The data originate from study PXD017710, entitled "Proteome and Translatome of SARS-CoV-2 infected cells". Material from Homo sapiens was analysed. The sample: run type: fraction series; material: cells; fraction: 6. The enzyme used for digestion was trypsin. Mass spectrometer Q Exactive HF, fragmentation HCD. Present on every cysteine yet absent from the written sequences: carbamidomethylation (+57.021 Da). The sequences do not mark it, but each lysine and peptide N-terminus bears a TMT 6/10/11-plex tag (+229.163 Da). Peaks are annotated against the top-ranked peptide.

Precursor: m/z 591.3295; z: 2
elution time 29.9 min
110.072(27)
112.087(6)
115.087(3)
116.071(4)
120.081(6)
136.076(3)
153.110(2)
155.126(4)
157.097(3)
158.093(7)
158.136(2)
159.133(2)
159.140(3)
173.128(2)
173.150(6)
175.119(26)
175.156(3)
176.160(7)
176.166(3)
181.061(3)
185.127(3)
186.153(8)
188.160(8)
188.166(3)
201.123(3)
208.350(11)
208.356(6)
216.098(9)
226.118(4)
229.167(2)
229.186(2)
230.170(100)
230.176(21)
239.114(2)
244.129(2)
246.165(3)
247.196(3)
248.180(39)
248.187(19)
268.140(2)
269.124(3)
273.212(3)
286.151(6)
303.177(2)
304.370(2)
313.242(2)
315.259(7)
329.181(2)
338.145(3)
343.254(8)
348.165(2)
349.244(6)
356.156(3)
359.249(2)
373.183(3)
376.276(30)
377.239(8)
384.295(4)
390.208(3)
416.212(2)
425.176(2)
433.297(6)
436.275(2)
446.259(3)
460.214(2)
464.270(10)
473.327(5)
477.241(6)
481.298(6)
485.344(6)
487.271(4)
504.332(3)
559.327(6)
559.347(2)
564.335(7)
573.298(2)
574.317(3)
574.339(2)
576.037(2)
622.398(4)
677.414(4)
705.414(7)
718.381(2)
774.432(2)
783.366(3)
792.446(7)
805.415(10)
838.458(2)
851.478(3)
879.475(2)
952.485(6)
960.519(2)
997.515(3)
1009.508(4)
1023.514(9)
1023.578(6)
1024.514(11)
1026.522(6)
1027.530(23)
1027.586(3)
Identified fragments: intact tag = 230.170, y1 = 175.119, y7 = 805.415, b2 = 464.270, b1 = 377.239, b5 = 792.446, a3 = 564.335, y1-NH3 = 158.093, b4 = 705.414, y4 = 477.241, F immonium = 120.081, y2-NH3 = 286.151, R-NH3 immonium = 112.087, a1 = 349.244, a4 = 677.414, y3-NH3 = 373.183, b3-H2O = 574.317, a6 = 851.478, y3 = 390.208, b2-H2O = 446.259, y6 = 718.381, y4-NH3 = 460.214, b5-H2O = 774.432, b6 = 879.475, y2 = 303.177, a2 = 436.275, y5-NH3 = 573.298
Proposed sequence: FSQISSQR
Posterior probability: 99%
Formula: C48[13C]4H85N14[15N]O16; Precursor mass error: +3.5 ppm; Intensity explained: 36%; Backbone bonds with an ion: 6 of 7; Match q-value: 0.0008; Species: Homo sapiens; Order not shown by the fragments: Q3-I4